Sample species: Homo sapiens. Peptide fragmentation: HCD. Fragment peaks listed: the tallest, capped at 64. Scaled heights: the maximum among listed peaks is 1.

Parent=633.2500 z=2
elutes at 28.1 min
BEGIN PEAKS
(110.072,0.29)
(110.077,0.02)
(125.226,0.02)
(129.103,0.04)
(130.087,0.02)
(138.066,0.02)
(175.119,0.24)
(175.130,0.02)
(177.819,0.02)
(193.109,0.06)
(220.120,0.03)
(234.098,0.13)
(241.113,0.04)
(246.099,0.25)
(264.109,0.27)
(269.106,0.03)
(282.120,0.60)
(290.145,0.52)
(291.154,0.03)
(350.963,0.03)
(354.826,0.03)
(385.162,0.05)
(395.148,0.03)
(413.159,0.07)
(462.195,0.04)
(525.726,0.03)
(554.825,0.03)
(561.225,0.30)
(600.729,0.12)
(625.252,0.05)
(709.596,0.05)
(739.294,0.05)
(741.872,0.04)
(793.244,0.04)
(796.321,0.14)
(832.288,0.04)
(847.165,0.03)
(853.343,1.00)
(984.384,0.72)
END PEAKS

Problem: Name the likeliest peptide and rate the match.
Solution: GSHMGGNYGDDR
Estimated confidence: near certain
Other possibilities: none in contention

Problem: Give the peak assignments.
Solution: imm H at 110.072; y1 at 175.119; int. HM-CO at 241.113; int. HM at 269.106; b3 at 282.120; y2 at 290.145; a4 at 385.162; b4-H2O at 395.148; b4 at 413.159; y4 at 462.195; y10 2+ at 561.225; y5 at 625.252; y6 at 739.294; y7 at 796.321; y8 at 853.343; y9 at 984.384

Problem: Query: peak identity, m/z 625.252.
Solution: For m/z 625.252, the assignment is y5: the last 5 residues (YGDDR), charge 1+.

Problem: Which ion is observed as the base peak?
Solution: The m/z 853.343 peak is y8, meaning the last 8 residues (GGNYGDDR), charge 1+.